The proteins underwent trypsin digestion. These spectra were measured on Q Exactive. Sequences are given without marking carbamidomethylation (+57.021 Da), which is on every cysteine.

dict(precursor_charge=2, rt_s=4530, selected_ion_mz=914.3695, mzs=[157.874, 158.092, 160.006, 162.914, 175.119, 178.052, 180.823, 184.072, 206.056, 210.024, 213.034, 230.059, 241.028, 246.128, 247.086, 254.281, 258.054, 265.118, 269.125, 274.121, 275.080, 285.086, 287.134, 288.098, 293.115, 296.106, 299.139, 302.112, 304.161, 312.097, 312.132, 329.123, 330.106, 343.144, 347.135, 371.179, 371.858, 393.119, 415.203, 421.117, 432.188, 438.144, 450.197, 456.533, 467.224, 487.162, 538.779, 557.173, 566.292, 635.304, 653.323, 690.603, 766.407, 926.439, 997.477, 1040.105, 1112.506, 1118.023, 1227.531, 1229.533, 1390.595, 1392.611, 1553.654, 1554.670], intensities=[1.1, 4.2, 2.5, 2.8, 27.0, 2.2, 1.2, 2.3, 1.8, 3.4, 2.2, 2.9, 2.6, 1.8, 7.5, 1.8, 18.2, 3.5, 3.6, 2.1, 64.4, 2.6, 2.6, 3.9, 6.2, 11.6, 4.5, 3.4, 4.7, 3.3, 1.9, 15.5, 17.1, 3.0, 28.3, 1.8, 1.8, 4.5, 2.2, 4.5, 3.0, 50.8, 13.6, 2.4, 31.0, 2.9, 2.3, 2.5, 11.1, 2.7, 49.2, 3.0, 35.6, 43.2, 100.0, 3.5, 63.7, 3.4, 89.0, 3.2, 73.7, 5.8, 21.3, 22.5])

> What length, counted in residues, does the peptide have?
14 residues long.

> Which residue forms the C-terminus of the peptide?
Arginine (R).

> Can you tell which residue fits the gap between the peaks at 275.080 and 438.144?
The peaks are 163.064 apart, matching tyrosine (Y) with residue mass 163.063.

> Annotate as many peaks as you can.
158.092  y1-NH3
175.119  y1
246.128  internal-CL-CO
247.086  a2
258.054  b2-NH3
265.118  internal-YE-CO
274.121  internal-CL
275.080  b2
287.134  y2-NH3
293.115  internal-YE
304.161  y2
421.117  b3-NH3
432.188  internal-ACLS
438.144  b3
450.197  y3-NH3
467.224  y3
487.162  internal-CYY
566.292  y4
653.323  y5
766.407  y6
926.439  y7
997.477  y8
1112.506  y9
1227.531  y10
1390.595  y11
1553.654  y12
1554.670  y12 M+1

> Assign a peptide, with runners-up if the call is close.
1. NCYYDDACLSVYER | 99%

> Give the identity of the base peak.
You are looking at y8 at m/z 997.477, which corresponds to the last 8 residues (ACLSVYER), charge 1+.